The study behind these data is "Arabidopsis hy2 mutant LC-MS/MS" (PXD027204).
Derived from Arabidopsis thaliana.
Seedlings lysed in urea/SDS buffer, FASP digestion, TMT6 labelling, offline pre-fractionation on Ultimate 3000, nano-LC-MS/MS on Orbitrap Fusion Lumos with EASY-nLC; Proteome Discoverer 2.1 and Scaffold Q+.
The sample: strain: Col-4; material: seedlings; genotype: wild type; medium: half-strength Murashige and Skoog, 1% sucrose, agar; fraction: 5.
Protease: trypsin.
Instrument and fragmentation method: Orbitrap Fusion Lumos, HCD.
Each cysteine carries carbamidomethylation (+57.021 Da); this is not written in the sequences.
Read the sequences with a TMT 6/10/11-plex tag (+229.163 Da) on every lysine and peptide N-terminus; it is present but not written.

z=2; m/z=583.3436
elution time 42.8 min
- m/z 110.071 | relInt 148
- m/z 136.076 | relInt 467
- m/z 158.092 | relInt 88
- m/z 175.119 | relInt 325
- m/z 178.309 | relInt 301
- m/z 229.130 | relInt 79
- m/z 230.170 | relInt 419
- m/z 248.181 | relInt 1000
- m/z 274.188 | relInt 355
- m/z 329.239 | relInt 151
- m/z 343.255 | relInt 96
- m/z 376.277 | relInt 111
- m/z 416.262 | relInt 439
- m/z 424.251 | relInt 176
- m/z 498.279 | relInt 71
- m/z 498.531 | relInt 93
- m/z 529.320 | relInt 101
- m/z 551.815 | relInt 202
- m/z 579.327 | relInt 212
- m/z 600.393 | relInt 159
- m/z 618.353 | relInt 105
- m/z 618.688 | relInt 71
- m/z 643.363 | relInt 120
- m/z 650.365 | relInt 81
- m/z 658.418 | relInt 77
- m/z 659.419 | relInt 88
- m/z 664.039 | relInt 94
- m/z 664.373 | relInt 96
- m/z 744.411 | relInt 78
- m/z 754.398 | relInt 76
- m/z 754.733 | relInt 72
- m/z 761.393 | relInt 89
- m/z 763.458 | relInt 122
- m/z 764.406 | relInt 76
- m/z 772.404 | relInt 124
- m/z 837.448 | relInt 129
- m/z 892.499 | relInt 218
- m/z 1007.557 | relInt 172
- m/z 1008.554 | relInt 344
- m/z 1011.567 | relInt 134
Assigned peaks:
  175.119 y1 +R
  274.188 y2 +V
  837.448 y7
  329.239 b1 +V
  600.393 b4 +VTA
  763.458 b5 +Y
  892.499 b6 +E
  158.092 y1-17
  136.076 imm. Y
  230.170 cleaved tag
Best match: VVTAYEVR (99%)
Chemical formula: C50[13C]4H89N12[15N]O15 | Calculated mass: 1164.6706 Da | Precursor mass error: +1.8 ppm | Share of listed intensity explained: 33% | Bond coverage: 5 of 7 | Precursor neutral mass: 1164.673 Da | Order not shown by the fragments: V2-A4